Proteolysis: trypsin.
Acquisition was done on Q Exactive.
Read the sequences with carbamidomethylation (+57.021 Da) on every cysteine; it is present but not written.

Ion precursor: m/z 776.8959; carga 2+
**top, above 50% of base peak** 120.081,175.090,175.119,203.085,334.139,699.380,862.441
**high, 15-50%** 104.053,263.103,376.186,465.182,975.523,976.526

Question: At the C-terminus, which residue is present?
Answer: R, arginine.

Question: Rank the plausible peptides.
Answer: MAFDLIYPANLER (very strong)

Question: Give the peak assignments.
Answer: 175.12 -> y(1); 699.38 -> y(6); 862.44 -> y(7); 975.52 -> y(8); 203.09 -> b(2); 465.18 -> b(4); 175.09 -> a(2); 263.10 -> internal FD; 334.14 -> internal AFD; 376.19 -> internal FDL; 104.05 -> imm M; 120.08 -> imm F; 976.53 -> y(8) isotope

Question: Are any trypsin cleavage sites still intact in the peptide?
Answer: No.